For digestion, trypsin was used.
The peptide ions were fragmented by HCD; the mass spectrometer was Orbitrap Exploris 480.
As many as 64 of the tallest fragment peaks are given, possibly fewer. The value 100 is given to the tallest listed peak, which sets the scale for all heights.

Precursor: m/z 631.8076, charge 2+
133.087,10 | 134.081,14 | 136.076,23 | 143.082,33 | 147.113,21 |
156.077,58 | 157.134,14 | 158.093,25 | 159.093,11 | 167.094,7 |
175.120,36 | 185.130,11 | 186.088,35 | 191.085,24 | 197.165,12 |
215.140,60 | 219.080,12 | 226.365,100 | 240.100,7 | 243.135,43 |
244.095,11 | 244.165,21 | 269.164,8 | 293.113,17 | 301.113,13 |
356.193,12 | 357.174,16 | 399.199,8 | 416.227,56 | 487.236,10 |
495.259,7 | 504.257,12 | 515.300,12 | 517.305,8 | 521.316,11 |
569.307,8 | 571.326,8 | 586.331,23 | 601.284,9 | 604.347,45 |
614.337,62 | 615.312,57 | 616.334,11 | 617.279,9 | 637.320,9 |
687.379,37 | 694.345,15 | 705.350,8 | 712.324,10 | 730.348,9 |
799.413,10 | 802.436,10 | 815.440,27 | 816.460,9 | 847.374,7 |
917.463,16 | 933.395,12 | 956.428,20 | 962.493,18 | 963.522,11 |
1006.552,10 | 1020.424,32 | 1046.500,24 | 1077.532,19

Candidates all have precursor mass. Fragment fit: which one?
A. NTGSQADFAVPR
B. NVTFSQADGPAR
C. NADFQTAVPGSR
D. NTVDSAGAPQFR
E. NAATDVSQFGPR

(C)

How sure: secure, 99%
Peak identities:
175.120	y1
416.227	y4
515.300	y5
586.331	y6
687.379	y7
815.440	y8
1077.532	y10
186.088	b2
301.113	b3
399.199	y4-NH3
569.307	y6-NH3
158.093	a2